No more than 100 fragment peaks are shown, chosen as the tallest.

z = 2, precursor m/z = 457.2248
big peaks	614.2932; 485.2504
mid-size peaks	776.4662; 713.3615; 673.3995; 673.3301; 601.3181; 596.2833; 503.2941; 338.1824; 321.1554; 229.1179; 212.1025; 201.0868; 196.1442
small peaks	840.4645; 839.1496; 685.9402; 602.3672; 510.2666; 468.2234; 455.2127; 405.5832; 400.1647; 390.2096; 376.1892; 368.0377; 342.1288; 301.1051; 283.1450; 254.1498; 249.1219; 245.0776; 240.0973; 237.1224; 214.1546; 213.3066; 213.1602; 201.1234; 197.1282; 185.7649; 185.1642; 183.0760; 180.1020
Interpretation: EAVEFYR (almost certain)
Calculated mass: 912.4341 Da
Mass error: +1.0 ppm
Intensity explained: 52%
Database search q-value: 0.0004
Protein: site-specific DNA-methyltransferase (adenine-specific) (CT1729, Q8KBQ5)
Species: Chlorobaculum tepidum
Matched peaks:
- 614.2932: y4
- 485.2504: y3
- 713.3615: y5
- 596.2833: y4-H2O
- 338.1824: y2
- 229.1179: internal VE
- 321.1554: y2-NH3
- 201.0868: b2
- 183.0760: b2-H2O
- 201.1234: internal VE-CO
- 468.2234: y3-NH3
- 376.1892: internal VEF

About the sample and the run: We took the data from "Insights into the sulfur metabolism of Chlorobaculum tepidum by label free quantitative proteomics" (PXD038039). Taxon: Chlorobaculum tepidum TLS. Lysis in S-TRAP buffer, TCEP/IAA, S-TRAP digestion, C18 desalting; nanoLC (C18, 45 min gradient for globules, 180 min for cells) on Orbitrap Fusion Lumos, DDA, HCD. Experimental condition: material: whole cell lysate; time: 40 hours post incubation. Protease for the digest: trypsin. The fragmentation method was HCD.